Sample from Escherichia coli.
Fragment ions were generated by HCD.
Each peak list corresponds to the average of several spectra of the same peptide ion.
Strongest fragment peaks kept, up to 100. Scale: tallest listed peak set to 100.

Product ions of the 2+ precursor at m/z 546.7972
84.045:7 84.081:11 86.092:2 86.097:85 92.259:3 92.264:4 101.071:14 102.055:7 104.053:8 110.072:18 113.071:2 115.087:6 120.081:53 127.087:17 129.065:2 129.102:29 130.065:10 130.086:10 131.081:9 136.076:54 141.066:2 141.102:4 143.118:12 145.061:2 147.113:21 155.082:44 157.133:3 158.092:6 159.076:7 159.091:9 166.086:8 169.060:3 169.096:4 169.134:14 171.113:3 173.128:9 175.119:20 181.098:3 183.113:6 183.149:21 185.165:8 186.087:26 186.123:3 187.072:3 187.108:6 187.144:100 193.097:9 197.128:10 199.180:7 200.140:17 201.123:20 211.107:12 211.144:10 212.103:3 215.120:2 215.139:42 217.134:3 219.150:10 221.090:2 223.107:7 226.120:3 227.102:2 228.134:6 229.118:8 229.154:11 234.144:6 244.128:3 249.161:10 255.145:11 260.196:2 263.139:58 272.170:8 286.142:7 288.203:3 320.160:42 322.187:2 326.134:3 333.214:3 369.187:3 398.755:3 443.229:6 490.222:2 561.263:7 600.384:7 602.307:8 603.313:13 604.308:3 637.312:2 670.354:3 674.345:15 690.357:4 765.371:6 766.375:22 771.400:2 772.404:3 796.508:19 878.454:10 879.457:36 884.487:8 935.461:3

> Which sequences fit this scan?
TILYCLNPR 99%

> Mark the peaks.
imm. L/I: 86.097
imm. Y: 136.076
y1-NH3: 158.092
y1: 175.119
a2: 187.144
b2-H2O: 197.128
b2: 215.139
y2-NH3: 255.145
y2: 272.170
y3-NH3: 369.187
y5: 602.307
y6: 765.371
y7: 878.454

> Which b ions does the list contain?
b2.

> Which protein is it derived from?
Uronate isomerase (uxaC, P0A8G3), residues 346 to 354.

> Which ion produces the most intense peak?
m/z 187.144 represents a2, namely the first 2 residues (TI), charge 1+, minus CO.

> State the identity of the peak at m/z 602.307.
The ion observed at m/z 602.307 is y5. It represents the last 5 residues (CLNPR), charge 1+.